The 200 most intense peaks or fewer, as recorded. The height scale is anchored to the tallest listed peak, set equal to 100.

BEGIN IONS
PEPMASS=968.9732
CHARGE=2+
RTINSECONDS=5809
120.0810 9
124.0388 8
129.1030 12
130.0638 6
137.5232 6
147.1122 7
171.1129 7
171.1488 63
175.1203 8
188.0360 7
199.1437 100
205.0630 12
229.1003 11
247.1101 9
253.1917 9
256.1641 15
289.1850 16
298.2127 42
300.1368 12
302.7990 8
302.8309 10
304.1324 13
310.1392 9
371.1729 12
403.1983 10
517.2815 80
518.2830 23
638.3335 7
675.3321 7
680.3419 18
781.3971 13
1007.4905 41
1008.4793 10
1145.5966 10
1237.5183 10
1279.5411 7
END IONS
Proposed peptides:
  VVVVGM(+15.99)VDDPETYPMAAK - almost certain
Theoretical neutral mass: 1935.9322 Da | Precursor mass error: -0.2 ppm | Matched intensity: 80% | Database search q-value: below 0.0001 | Source protein: Asparagine--tRNA ligase (asnS, B4EVB9) | Taxon: Proteus mirabilis | Observed mass: 1935.932 Da
Peak annotations: 129.1030 is y1-H2O; 147.1122 is y1; 171.1488 is a2; 199.1437 is b2; 205.0630 is int GM(+15.99); 229.1003 is int PM; 247.1101 is int M(+15.99)V; 256.1641 is int VVG; 289.1850 is y3; 298.2127 is b3; 300.1368 is int PMA; 304.1324 is int VGM(+15.99); 371.1729 is int PMAA; 403.1983 is y4-NH3; 517.2815 is y5; 518.2830 is y5 isotope; 680.3419 is y6; 781.3971 is y7; 1007.4905 is y9; 1237.5183 is y11

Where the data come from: Species in the dataset: Candida albicans and Proteus mirabilis HI4320. Sample conditions: strain: HI4320; medium: KBM cell culture medium; treatment: none (unconditioned medium); time: 5 h. The digesting enzyme was trypsin. The spectra were recorded on Q Exactive HF.